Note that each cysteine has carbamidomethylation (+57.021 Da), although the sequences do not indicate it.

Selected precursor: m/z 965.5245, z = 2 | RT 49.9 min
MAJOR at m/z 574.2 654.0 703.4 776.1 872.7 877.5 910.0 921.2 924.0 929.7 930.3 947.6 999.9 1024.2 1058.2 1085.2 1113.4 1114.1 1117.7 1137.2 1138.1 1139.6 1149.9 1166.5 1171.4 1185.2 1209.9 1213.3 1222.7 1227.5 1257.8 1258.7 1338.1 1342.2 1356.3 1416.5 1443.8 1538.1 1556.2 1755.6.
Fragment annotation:
y5	574.2
y6	703.4
y8	930.3
y9	1058.2
y10	1171.4
y11	1258.7
y13	1416.5
b12	1227.5
b14	1443.8
b17	1755.6
b7-H2O	654.0
Ranking:
- ISDVVSASLQNIESLAQR 0.99
Modifications: none
Chemical formula: C81H140N24O30
Theoretical neutral mass: 1929.0167 Da
Explained intensity: 29%
Bonds covered: 9 of 17
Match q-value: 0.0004
Protein: Replicative DNA helicase (C8U37_11365, A0A2T5IIJ9)
Position in protein: 162-179
Precursor neutral mass: 1929.034 Da
Order taken from the database: I1-V5, S6-A7, N11-I12, L15-Q17

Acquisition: Organism: Trichococcus patagoniensis. Recorded for this sample: strain: DSM 18806T; material: cells; treatment: growth at 30 °C; extract: French press lysate, in-gel tryptic digest; fraction: gel slice b. The protein sample was treated with trypsin for digestion. Tandem mass spectra were obtained on LTQ Orbitrap by means of CID fragmentation. Expect fragment mass errors of up to 0.5 m/z.